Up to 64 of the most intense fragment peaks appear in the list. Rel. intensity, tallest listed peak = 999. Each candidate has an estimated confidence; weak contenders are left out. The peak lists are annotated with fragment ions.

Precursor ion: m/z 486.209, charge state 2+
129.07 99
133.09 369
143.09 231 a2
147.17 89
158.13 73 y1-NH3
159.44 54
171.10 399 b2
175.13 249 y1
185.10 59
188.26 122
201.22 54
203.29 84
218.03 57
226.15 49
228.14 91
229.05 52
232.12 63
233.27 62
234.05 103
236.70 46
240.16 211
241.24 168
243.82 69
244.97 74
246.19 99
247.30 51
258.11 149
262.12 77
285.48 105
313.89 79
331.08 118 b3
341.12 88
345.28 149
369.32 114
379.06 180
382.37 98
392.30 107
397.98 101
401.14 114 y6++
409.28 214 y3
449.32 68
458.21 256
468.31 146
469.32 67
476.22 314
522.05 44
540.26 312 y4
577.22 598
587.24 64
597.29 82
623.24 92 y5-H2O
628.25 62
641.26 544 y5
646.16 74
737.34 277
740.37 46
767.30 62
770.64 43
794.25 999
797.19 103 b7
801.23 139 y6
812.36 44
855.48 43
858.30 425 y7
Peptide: LGC(+57.02)TMSM(+15.99)R
Reliability: probable
Not ruled out: none found
Modified residues: carbamidomethylation on C3 and oxidation on M7
Molecular formula: C36H66N12O13S3
Calculated monoisotopic mass: 970.4034 Da
Matched intensity: 31%
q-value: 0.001
Neutral mass: 970.403 Da
Stretches of unproven order: S6-M7

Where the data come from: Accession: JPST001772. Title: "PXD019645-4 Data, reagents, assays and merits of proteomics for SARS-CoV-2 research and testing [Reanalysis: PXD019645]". Proteins were digested with trypsin. Instrument used: Orbitrap Fusion Lumos. Fragments were measured at unit resolution, so match them within 0.5 m/z.